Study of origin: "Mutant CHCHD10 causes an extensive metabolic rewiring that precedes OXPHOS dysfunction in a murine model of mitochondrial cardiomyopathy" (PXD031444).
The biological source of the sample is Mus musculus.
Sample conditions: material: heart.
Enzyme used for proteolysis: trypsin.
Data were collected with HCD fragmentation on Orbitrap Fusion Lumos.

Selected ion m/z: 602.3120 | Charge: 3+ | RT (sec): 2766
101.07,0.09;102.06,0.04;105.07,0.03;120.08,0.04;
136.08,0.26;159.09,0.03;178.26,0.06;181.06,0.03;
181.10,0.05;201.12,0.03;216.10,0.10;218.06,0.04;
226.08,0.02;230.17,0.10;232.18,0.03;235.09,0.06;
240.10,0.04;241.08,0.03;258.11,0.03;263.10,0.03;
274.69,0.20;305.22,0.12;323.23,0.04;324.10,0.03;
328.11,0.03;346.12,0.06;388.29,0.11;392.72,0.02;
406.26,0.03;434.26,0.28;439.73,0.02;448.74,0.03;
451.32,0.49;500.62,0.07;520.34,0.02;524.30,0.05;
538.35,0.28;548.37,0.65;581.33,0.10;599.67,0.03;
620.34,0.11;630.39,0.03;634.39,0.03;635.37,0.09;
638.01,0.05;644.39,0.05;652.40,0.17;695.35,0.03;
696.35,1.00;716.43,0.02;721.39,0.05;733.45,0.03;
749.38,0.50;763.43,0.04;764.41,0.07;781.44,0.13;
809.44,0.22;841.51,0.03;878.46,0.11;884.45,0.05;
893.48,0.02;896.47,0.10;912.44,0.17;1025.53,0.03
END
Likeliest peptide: [TMTpro]-EWEYC[Carbamidomethyl]GQPK[TMTpro]
Confidence: high
Competing matches: nothing close
Monoisotopic mass: 1803.9111 Da
Precursor mass error: +1.7 ppm
Explained intensity: 47%
Backbone bonds with an ion: 7 of 8
Residues the ladder does not order: G6-Q7
Assigned peaks:
- 451.32: y1
- 548.37: y2
- 274.69: y2++
- 733.45: y4
- 893.48: y5
- 434.26: b1
- 620.34: b2
- 749.38: b3
- 912.44: b4
- 716.43: y4-NH3
- 406.26: a1
- 721.39: a3
- 884.45: a4
- 218.06: int(C[Carbamidomethyl]G)
- 324.10: int(YC[Carbamidomethyl])
- 346.12: int(C[Carbamidomethyl]GQ)
- 101.07: imm(Q)
- 102.06: imm(E)
- 136.08: imm(Y)
- 159.09: imm(W)
- 305.22: whole tag